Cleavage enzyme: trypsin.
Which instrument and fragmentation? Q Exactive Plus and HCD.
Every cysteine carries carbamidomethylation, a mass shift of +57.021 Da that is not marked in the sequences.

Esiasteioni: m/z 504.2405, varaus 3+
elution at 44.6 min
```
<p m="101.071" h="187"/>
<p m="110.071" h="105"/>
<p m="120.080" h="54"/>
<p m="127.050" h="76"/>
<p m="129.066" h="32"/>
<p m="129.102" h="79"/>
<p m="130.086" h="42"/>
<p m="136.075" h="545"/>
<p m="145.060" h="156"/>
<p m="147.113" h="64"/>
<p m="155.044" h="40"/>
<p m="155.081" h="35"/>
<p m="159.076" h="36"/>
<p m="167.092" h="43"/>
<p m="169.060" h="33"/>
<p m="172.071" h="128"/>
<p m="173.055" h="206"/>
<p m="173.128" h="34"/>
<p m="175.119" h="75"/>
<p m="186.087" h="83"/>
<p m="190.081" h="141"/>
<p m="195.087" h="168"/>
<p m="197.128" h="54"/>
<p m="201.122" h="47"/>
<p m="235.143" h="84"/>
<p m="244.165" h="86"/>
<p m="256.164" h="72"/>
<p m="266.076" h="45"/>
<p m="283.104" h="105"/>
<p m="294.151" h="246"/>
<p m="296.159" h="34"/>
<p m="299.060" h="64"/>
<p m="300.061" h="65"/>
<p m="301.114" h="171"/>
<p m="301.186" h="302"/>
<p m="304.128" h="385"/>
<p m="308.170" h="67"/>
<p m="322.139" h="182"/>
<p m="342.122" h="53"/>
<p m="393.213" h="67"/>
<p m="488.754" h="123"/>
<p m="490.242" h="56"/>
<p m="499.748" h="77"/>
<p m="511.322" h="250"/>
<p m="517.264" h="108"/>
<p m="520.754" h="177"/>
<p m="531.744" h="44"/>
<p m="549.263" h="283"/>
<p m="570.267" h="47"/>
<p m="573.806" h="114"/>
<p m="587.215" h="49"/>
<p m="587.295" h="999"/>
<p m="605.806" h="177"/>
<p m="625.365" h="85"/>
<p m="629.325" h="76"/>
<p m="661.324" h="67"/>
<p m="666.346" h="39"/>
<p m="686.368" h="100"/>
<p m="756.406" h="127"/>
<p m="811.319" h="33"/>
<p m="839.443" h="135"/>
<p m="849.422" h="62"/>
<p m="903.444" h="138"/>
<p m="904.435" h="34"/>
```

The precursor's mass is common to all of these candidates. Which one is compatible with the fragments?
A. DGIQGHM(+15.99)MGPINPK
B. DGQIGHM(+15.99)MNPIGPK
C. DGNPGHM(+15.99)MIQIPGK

Pick B, DGQIGHM(+15.99)MNPIGPK.

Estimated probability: 0.95
Fragment matches:
* 147.11 = y1
* 244.17 = y2
* 301.19 = y3
* 511.32 = y5
* 256.16 = y5^2+
* 625.37 = y6
* 756.41 = y7
* 903.44 = y8
* 520.75 = y9^2+
* 549.26 = y10^2+
* 605.81 = y11^2+
* 173.06 = b2
* 301.11 = b3
* 129.10 = y1-H2O
* 130.09 = y1-NH3
* 839.44 = y8-CH4SO
* 488.75 = y9-CH4SO^2+
* 517.26 = y10-CH4SO^2+
* 573.81 = y11-CH4SO^2+
* 661.32 = y12-NH3^2+
* 155.04 = b2-H2O
* 283.10 = b3-H2O
* 145.06 = a2
* 308.17 = int(IGH)
* 342.12 = int(GHM(+15.99))
* 101.07 = imm. Q
* 110.07 = imm. H